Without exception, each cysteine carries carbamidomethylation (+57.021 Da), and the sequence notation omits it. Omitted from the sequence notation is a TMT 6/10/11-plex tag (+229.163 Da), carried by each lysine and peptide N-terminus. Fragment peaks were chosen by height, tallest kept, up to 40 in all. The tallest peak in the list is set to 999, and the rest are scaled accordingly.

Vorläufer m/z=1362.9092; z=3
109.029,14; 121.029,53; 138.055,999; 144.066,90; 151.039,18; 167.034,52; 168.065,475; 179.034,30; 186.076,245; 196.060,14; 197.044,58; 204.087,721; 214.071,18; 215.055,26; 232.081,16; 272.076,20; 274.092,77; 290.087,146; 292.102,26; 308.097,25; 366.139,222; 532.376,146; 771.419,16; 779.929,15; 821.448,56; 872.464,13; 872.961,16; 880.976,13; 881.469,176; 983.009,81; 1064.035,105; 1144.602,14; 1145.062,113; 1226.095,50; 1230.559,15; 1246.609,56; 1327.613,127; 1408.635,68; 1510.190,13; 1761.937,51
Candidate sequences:
1. N[Glycan:HexNAc4Hex5NeuAc1NeuGc2]ATQHMDKR - 0.90
Mods: an N-glycan of composition HexNAc4Hex5NeuAc1NeuGc2 on N1
Elemental formula: C154[13C]8H266N26[15N]2O90S
Calculated monoisotopic mass: 4085.7028 Da
Share of listed intensity explained: 84%
Bonds covered: 2 of 8
Protein match: Hemopexin (HPX, Q3SZV7)
Species: Bos taurus
Measured neutral mass: 4085.706 Da
Order not fixed by the main ion series: N1-A2, T3-D7, K8-R9
Identified fragments: {"138.055": "oxonium HexNAc fragment", "144.066": "oxonium HexNAc fragment", "168.065": "oxonium HexNAc-2H2O", "186.076": "oxonium HexNAc-H2O", "204.087": "oxonium HexNAc", "274.092": "oxonium NeuAc-H2O", "290.087": "oxonium NeuGc-H2O", "292.102": "oxonium NeuAc", "308.097": "oxonium NeuGc", "366.139": "oxonium HexHexNAc", "532.376": "y2", "779.929": "Y0++", "881.469": "Y1++", "983.009": "Y2++", "1064.035": "Y3++", "1144.602": "y7", "1145.062": "Y4++", "1226.095": "Y5++", "1761.937": "Y1"}

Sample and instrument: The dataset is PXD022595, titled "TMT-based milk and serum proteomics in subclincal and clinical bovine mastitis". The origin of the sample is Bos taurus. Sample conditions: material: serum. Enzyme used for proteolysis: trypsin. Instrument: Q Exactive.